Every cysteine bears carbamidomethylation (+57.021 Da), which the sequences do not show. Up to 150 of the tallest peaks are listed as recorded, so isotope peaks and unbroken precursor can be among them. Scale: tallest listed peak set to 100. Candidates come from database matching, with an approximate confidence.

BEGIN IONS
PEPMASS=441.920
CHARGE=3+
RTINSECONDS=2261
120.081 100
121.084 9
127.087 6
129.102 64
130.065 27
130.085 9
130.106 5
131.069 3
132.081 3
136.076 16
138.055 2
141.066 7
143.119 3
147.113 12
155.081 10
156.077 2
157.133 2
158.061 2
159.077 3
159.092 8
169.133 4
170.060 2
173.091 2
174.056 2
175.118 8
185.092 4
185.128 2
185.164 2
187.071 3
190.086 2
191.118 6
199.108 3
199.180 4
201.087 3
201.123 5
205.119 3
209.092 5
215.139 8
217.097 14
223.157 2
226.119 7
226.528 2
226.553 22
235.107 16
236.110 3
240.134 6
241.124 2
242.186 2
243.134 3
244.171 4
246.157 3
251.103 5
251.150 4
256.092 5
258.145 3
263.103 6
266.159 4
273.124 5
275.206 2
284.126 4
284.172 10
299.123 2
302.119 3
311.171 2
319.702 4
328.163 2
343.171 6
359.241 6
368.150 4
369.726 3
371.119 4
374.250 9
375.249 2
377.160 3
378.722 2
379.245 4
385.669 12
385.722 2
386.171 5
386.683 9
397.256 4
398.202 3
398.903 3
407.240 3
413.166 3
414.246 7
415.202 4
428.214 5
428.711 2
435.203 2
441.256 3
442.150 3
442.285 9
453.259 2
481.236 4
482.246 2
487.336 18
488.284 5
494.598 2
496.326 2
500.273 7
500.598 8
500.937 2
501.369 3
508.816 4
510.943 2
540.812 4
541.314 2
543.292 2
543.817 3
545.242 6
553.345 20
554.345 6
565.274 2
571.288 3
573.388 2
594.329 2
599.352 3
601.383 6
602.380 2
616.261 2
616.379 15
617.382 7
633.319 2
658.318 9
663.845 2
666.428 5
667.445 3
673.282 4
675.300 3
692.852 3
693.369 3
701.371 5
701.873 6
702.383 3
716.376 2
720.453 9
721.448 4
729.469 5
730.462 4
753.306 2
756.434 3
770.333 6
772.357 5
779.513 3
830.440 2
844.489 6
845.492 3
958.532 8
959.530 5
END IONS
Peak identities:
147.113 → y1 +K
284.172 → y2 +H
397.256 → y3 +L
496.326 → y4 +V
553.345 → y5 +G
666.428 → y6 +I
779.513 → y7 +L
540.812 → y10++ +PGM(ox)
398.202 → b4
545.242 → b5 +M(ox)
273.124 → b5++
658.318 → b6 +L
129.102 → y1-H2O
130.085 → y1-NH3
266.159 → y2-H2O
379.245 → y3-H2O
508.816 → y10-CH4SO++
226.119 → b2-H2O
130.106 → y1-H2O iso1
541.314 → y10++ iso1
554.345 → y5 iso1
Interpretation: DKPGM(ox)LIGVLHK 0.90
Formula: C59H102N16O16S | Calculated monoisotopic mass: 1322.7380 Da | Precursor neutral mass: 1322.738 Da | Order not shown by the fragments: D1-K2, P3-G4

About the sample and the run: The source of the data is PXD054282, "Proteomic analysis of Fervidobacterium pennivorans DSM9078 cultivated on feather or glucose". Taxon: Fervidobacterium pennivorans DSM 9078. Experimental condition: strain: DSM 9078; genome: CP003260. Proteolysis: trypsin. Instrument | Orbitrap Exploris 480.